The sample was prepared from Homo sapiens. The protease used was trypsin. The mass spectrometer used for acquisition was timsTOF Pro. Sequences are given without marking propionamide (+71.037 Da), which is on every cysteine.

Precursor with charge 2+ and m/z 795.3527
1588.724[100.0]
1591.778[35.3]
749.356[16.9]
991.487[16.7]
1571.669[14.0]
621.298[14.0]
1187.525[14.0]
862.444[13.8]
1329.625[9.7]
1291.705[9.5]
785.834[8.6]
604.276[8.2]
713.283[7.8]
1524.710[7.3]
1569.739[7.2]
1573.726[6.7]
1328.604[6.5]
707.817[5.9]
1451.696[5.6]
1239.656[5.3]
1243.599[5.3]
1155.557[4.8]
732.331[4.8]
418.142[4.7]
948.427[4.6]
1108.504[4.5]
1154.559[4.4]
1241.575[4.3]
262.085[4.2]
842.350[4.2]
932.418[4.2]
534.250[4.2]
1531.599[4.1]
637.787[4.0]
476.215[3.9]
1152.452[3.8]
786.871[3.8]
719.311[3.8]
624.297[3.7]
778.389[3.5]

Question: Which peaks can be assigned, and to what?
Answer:
621.298	y(5)+
749.356	y(6)+ +Q
862.444	y(7)+ +L
991.487	y(8)+ +E
1154.559	y(9)+ +Y
1241.575	y(10)+ +S
1328.604	y(11)+ +S
262.085	b(2)+ +SC
476.215	y(4)-NH3+
604.276	y(5)-NH3+
732.331	y(6)-NH3+
418.142	b(4)-H2O+
534.250	internal YELQ
1155.557	y(9)+ M+1

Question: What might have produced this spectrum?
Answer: SCSSYELQQQSMK
Confidence in the match: high

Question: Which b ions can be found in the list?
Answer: b2.

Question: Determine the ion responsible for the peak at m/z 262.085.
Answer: You are looking at b(2)+ at m/z 262.085, which corresponds to the first 2 residues (SC), charge 1+.

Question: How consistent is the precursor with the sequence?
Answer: m/z (calc) = 795.3503; error = +3.0 ppm.